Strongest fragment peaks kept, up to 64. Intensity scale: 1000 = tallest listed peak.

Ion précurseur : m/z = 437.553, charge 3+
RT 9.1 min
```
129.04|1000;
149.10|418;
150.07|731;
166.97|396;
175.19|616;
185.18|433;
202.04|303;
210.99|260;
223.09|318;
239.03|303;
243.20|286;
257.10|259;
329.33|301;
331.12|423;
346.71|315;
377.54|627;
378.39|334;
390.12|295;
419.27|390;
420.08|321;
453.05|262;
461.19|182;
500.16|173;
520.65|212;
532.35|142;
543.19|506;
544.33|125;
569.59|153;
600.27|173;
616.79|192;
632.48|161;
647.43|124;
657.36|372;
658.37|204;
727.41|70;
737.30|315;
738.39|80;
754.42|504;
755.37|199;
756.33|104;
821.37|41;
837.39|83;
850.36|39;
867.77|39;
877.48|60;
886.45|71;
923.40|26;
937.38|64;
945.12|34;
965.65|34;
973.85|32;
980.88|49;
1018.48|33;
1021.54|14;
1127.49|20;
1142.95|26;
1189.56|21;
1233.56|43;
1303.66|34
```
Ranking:
- NSELIPNGSSHR, 99%
Modifications: none | Molecular formula: C53H87N19O20 | Calculated mass: 1309.6375 Da | Share of listed intensity explained: 33% | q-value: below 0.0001
Marked peaks:
| m/z | ion |
|---|---|
| 377.54 | y7^2 |
| 175.19 | y1 |
| 543.19 | y5 |
| 754.42 | y7 |
| 331.12 | b3 |
| 657.36 | y6 |
| 202.04 | b2 |
| 329.33 | y6^2 |
| 658.37 | y6 isotope |
| 755.37 | y7 isotope |
| 500.16 | b10^2 |
| 544.33 | y5 isotope |
| 850.36 | y8-NH3 |

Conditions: The sample is from Mus musculus. Conditions of this sample: strain: Swiss; material: brain synaptic membrane fraction; time: postnatal day 15; extract: immunoprecipitation, on-bead tryptic digest. The proteins had been digested by trypsin. Fragmentation was carried out by HCD, with Orbitrap Fusion Lumos as the instrument. The fragment scans are low resolution (about ±0.5 m/z).